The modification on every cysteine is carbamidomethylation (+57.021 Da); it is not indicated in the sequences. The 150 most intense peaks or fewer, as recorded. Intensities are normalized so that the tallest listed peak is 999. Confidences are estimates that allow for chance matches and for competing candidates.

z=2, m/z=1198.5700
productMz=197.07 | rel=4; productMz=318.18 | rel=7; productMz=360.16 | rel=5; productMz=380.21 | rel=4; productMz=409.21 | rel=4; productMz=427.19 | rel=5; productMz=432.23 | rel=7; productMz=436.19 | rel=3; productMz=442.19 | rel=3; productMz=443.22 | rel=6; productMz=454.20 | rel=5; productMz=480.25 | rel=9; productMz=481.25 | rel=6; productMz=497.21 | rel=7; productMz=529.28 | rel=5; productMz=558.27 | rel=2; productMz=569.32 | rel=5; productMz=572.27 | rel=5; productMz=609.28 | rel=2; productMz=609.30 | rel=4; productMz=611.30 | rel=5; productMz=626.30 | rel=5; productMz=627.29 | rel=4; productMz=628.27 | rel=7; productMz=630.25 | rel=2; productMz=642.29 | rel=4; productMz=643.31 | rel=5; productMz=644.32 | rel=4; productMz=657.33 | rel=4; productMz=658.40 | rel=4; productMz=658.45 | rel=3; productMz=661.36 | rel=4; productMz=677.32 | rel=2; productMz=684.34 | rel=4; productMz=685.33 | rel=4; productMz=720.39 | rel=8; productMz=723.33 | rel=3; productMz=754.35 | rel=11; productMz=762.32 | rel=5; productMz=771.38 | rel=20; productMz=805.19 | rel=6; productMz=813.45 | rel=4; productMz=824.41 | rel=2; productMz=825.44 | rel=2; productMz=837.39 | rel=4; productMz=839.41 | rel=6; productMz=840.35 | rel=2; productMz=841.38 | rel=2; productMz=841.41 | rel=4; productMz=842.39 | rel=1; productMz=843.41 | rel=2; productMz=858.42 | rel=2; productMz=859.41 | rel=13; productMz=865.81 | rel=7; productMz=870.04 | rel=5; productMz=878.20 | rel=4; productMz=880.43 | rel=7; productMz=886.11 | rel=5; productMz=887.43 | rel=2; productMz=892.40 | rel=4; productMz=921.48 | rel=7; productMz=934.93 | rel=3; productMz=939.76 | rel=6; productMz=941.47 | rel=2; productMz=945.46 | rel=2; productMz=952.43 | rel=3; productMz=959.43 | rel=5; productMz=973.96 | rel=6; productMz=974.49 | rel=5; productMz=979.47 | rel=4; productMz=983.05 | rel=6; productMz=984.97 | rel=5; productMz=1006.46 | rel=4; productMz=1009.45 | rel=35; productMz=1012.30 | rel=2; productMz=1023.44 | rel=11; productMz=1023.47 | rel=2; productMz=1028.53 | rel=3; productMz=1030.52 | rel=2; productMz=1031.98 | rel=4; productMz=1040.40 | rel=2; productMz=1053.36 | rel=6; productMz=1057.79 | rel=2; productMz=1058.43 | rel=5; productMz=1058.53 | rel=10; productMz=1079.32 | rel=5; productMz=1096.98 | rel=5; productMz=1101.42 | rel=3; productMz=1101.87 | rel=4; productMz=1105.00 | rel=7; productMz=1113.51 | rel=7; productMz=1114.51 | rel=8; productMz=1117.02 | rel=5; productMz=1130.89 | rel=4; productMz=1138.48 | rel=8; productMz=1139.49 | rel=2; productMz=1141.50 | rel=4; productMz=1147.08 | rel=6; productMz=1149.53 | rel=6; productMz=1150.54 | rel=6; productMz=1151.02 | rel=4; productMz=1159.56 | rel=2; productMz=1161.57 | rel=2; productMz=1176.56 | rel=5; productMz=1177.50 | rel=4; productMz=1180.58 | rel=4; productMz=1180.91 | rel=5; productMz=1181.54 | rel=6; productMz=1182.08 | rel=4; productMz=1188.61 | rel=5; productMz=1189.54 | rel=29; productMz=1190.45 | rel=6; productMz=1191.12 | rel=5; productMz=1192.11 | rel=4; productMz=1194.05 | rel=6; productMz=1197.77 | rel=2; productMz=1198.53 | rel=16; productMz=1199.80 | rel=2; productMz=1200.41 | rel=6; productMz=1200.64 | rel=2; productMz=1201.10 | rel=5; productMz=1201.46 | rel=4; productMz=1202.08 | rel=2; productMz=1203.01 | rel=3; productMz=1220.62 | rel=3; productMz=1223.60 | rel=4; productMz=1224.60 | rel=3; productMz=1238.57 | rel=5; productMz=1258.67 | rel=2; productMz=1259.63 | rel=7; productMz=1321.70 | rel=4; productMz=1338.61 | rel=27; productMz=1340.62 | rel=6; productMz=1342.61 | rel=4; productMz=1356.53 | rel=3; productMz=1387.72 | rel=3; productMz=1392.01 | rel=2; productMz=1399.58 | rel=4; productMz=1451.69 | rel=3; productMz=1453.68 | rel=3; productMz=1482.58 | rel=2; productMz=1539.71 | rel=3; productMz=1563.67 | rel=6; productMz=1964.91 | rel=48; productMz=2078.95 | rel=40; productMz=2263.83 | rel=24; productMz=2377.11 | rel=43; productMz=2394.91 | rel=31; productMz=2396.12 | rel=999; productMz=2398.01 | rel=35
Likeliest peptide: VAFNPNQSSLTVEGDDIEAFDK
Certainty: 0.60
Measured neutral mass: 2395.125 Da
Assigned peaks:
m/z 409.21: y3
m/z 480.25: y4
m/z 837.39: y7
m/z 952.43: y8
m/z 1009.45: y9
m/z 1138.48: y10
m/z 1338.61: y12
m/z 1451.69: y13
m/z 1964.91: y18
m/z 2078.95: y19
m/z 1113.51: y20 2+
m/z 318.18: b3
m/z 432.23: b4
m/z 529.28: b5
m/z 771.38: b7
m/z 1058.53: b10
m/z 973.96: y18-H2O 2+
m/z 1105.00: y20-NH3 2+
m/z 626.30: b6-NH3
m/z 754.35: b7-NH3
m/z 841.38: b8-NH3
m/z 2396.12: precursor
m/z 481.25: y4 M+1
m/z 842.39: b8-NH3 M+1
m/z 1139.49: y10 M+1

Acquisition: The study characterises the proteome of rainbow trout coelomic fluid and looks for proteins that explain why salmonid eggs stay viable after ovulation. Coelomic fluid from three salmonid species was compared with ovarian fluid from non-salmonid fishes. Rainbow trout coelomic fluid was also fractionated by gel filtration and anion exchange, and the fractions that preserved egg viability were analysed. Cleavage enzyme: trypsin. The measurements were made on timsTOF Pro.